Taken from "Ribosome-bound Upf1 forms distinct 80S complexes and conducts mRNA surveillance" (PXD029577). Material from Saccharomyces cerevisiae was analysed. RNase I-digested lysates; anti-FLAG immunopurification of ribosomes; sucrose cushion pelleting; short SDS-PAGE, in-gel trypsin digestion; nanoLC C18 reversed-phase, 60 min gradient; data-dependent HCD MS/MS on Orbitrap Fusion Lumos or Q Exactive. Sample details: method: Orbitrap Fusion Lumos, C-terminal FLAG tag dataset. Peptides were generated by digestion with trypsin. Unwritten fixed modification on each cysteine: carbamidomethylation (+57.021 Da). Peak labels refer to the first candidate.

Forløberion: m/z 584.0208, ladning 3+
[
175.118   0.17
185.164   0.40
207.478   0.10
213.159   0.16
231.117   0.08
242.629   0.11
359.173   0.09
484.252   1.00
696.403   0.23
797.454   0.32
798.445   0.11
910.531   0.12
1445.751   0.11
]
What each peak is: 175.118: y1 +R, 484.252: y4 +PPD, 242.629: y4^2, 696.403: y6 +LV, 797.454: y7 +T, 910.531: y8 +L, 213.159: b2 +LV, 185.164: a2
Possible identities:
1) LVSVVTQLLTLVPPDR, probability 90%
PTMs: none; Chemical formula: C80H140N20O23; Mass error: +0.3 ppm; Matched intensity: 84%; Protein match: Partitioning protein REP2 (REP2, P03872); Protein positions: 178-193; Order not fixed by the main ion series: L1-V2, S3-L8, L11-V12, P13-D15